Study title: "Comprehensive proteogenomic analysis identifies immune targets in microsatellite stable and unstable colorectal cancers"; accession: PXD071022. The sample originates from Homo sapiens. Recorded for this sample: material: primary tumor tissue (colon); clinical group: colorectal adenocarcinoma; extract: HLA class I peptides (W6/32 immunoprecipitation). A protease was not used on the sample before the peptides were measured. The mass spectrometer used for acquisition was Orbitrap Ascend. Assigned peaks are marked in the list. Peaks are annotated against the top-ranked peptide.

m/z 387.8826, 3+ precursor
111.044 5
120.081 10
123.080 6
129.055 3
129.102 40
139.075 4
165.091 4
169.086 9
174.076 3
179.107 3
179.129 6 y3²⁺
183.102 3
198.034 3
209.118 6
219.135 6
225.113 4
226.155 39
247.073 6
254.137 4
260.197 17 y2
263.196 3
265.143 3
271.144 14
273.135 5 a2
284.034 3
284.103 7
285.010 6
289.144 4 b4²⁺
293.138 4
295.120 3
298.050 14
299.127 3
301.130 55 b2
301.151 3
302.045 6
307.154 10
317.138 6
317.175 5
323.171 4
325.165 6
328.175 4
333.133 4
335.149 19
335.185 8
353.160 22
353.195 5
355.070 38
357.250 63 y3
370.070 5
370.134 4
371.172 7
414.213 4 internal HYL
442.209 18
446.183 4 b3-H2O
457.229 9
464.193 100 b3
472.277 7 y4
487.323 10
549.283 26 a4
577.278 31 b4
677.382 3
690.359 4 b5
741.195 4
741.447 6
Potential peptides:
- YHYLLDPKI, probability 99%
Modified residues: none | Molecular formula: C57H84N12O14 | Monoisotopic mass: 1160.6230 Da | Mass error: +2.6 ppm | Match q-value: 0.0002 | Source protein: General transcription and DNA repair factor IIH helicase subunit XPD (ERCC2, P18074) | Observed mass: 1160.626 Da | Order taken from the database: Y1-H2, K8-I9